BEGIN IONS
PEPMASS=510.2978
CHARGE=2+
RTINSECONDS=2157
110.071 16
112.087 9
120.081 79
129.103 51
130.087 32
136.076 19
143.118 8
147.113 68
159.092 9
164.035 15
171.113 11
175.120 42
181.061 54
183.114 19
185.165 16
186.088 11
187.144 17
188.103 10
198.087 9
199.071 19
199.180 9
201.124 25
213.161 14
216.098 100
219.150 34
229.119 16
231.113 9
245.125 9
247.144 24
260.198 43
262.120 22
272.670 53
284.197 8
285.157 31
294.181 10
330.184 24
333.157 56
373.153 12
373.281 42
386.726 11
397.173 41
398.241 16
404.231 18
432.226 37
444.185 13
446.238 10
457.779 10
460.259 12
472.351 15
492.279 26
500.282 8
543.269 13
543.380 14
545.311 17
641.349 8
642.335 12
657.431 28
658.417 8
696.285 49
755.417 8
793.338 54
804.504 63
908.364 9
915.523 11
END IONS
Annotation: {"147.113": "y1 +K", "260.198": "y2 +L", "373.281": "y3 +I", "472.351": "y4 +V", "657.431": "y6 +NA", "804.504": "y7 +F", "216.098": "b2 +SQ", "129.103": "y1-18", "130.087": "y1-17", "198.087": "b2-18", "199.071": "b2-17", "188.103": "a2", "284.197": "AVI internal", "285.157": "NAV internal", "333.157": "FNA internal", "398.241": "NAVI internal", "432.226": "FNAV internal", "120.081": "immonium F"}
Best candidate: SQFNAVILK
Conf.: confident, 99%
Elemental formula: C47H78N12O13 | Monoisotopic mass: 1018.5811 Da | Mass error: -0.1 ppm | Share of listed intensity explained: 45% | Backbone bonds with an ion: 6 of 8 | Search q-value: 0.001 | Neutral mass: 1018.581 Da | Order not fixed by the main ion series: S1-Q2, N4-A5

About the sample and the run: Organism: Triticum aestivum. Conditions of this sample: material: protoplasts; genotype: transient expression of TaSGT1-GFP; treatment: bait TaSGT1-GFP; time: 16 h after transfection; extract: immunoprecipitation eluate. Digestion protease: trypsin. Fragmentation by HCD.